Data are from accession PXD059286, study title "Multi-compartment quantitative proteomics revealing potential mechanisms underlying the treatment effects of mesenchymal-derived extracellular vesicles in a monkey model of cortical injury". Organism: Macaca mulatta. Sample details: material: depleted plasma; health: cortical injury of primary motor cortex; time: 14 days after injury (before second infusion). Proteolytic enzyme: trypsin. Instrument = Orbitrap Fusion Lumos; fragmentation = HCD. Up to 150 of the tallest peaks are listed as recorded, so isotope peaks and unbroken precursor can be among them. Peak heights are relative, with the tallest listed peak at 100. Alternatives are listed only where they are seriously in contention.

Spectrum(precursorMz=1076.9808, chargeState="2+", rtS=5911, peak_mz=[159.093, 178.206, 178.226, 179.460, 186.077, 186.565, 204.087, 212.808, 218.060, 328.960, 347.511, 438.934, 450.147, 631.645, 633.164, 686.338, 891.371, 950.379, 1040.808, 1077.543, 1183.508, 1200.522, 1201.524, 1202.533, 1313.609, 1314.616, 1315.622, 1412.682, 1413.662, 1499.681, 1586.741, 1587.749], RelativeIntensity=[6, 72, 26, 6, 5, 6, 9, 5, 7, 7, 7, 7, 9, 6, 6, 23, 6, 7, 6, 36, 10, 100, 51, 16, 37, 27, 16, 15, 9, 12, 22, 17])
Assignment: GC(cam)YSVSSVLPGC(cam)AEPWNNR (prob. 90%)
Theoretical neutral mass: 2151.9466 Da
Backbone bonds with an ion: 6 of 18
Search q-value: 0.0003
Observed mass: 2151.947 Da
Order not fixed by the main ion series: G1-C2, Y3-V5, P10-E14, P15-R19
Fragment ions:
mz,ion
686.338,y(5)
1200.522,y(10)
1313.609,y(11)
1412.682,y(12)
1586.741,y(14)
218.060,b(2)
1183.508,y(10)-17
450.147,b(4)-18
159.093,imm W
1201.524,y(10) M+1
1202.533,y(10) M+2
1314.616,y(11) M+1
1315.622,y(11) M+2
1587.749,y(14) M+1